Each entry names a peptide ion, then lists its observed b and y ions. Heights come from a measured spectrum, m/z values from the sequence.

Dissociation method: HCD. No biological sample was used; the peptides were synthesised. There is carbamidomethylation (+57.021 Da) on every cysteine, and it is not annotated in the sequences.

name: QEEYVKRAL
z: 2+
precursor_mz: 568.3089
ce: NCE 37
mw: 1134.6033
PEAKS
	[258.108, 17] [b2]
	[293.705, 8] [y5(2+)]
	[359.240, 29] [y3]
	[375.237, 14] [y6(2+)]
	[387.151, 10] [b3]
	[467.243, 7] [b7(2+)]
	[487.335, 96] [y4]
	[502.762, 23] [b8(2+)]
	[586.404, 88] [y5]
	[749.467, 90] [y6]
	[878.509, 100] [y7]
	[1007.552, 24] [y8]

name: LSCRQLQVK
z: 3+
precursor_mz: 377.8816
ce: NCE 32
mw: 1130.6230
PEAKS
	[147.113, 45] [y1]
	[201.123, 6] [b2]
	[246.181, 29] [y2]
	[323.160, 10] [b5(2+)]
	[374.240, 4] [y3]
	[386.245, 1] [y6(2+)]
	[466.261, 17] [y7(2+)]
	[487.324, 3] [y4]
	[509.777, 100] [y8(2+)]
	[615.382, 2] [y5]
	[645.314, 38] [b5]
	[758.398, 4] [b6]
	[771.484, 3] [y6]

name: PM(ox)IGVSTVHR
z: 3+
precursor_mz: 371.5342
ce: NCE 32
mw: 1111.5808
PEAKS
	[156.593, 15] [y2(2+)]
	[175.119, 68] [y1]
	[206.127, 14] [y3(2+)]
	[245.095, 48] [b2]
	[256.651, 9] [y4(2+)]
	[300.167, 14] [y5(2+)]
	[312.178, 100] [y2]
	[349.701, 3] [y6(2+)]
	[358.180, 21] [b3]
	[378.212, 5] [y7(2+)]
	[411.246, 75] [y3]
	[415.201, 43] [b4]
	[512.294, 41] [y4]
	[514.269, 17] [b5]
	[599.326, 48] [y5]
	[601.301, 3] [b6]
	[698.394, 5] [y6]
	[755.416, 29] [y7]

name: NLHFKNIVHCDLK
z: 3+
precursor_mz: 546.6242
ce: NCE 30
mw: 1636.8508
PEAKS
	[147.113, 49] [y1]
	[260.197, 100] [y2]
	[336.660, 7] [y5(2+)]
	[365.193, 28] [b3]
	[434.245, 7] [b7(2+)]
	[512.262, 10] [b4]
	[535.254, 20] [y4]
	[552.309, 11] [b9(2+)]
	[563.805, 7] [y9(2+)]
	[637.340, 20] [y10(2+)]
	[640.357, 9] [b5]
	[672.313, 53] [y5]
	[689.838, 66] [b11(2+)]
	[705.869, 45] [y11(2+)]
	[746.380, 9] [b12(2+)]
	[771.382, 22] [y6]
	[867.484, 9] [b7]

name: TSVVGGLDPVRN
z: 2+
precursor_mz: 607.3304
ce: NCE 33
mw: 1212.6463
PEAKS
	[133.061, 2] [y1]
	[189.087, 22] [b2]
	[288.155, 33] [b3]
	[289.162, 6] [y2]
	[387.224, 6] [b4]
	[388.230, 1] [y3]
	[444.245, 1] [b5]
	[463.756, 3] [y9(2+)]
	[485.283, 74] [y4]
	[501.267, 1] [b6]
	[513.291, 1] [y10(2+)]
	[541.304, 1] [b11(2+)]
	[600.310, 15] [y5]
	[614.351, 1] [b7]
	[713.394, 8] [y6]
	[729.378, 1] [b8]
	[770.416, 22] [y7]
	[827.437, 100] [y8]
	[926.505, 50] [y9]
	[1025.574, 6] [y10]
	[1081.600, 1] [b11]
	[1112.606, 1] [y11]

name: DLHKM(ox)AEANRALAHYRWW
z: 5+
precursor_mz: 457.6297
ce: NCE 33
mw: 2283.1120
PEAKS
	[205.097, 52] [y1]
	[229.118, 22] [b2]
	[238.120, 2] [b6(3+)]
	[355.674, 5] [y4(2+)]
	[366.177, 27] [b3]
	[391.176, 7] [y2]
	[394.861, 8] [b10(3+)]
	[418.540, 8] [b11(3+)]
	[420.225, 12] [y9(3+)]
	[424.204, 56] [y5(2+)]
	[456.235, 14] [b12(3+)]
	[459.722, 11] [y6(2+)]
	[479.914, 5] [b13(3+)]
	[481.918, 36] [y11(3+)]
	[494.272, 24] [b4]
	[516.264, 5] [y7(2+)]
	[524.932, 27] [y12(3+)]
	[525.600, 13] [b14(3+)]
	[547.278, 58] [y3]
	[548.611, 38] [y13(3+)]
	[551.783, 9] [y8(2+)]
	[597.623, 6] [y14(3+)]
	[627.306, 16] [b11(2+)]
	[640.321, 11] [y15(3+)]
	[683.848, 8] [b12(2+)]
	[710.341, 100] [y4]
	[712.345, 13] [b6]
	[719.367, 10] [b13(2+)]
	[722.373, 21] [y11(2+)]
	[786.895, 11] [y12(2+)]
	[787.896, 7] [b14(2+)]
	[822.413, 16] [y13(2+)]
	[847.400, 10] [y5]
	[918.437, 5] [y6]

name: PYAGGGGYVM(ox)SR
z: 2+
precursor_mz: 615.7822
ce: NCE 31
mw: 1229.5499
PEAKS
	[175.119, 10] [y1]
	[261.123, 72] [b2]
	[262.151, 2] [y2]
	[332.160, 32] [b3]
	[389.182, 8] [b4]
	[409.186, 6] [y3]
	[421.695, 3] [y8(2+)]
	[450.206, 7] [y9(2+)]
	[485.724, 4] [y10(2+)]
	[508.255, 7] [y4]
	[567.256, 7] [y11(2+)]
	[728.340, 8] [y6]
	[785.361, 14] [y7]
	[822.378, 3] [b9]
	[842.383, 17] [y8]
	[899.404, 61] [y9]
	[970.441, 100] [y10]
	[1133.504, 26] [y11]

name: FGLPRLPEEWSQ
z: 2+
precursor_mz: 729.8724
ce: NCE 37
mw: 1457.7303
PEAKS
	[147.076, 53] [y1]
	[205.097, 16] [b2]
	[234.108, 59] [y2]
	[318.181, 2] [b3]
	[420.188, 3] [y3]
	[455.761, 1] [b8(2+)]
	[571.335, 21] [b5]
	[613.322, 2] [b10(2+)]
	[656.838, 3] [b11(2+)]
	[684.419, 10] [b6]
	[775.326, 3] [y6]
	[781.472, 1] [b7]
	[910.515, 29] [b8]
	[1039.557, 100] [b9]
	[1044.511, 2] [y8]
	[1141.564, 36] [y9]
	[1225.636, 15] [b10]
	[1254.648, 2] [y10]
	[1311.669, 7] [y11]
	[1312.668, 8] [b11]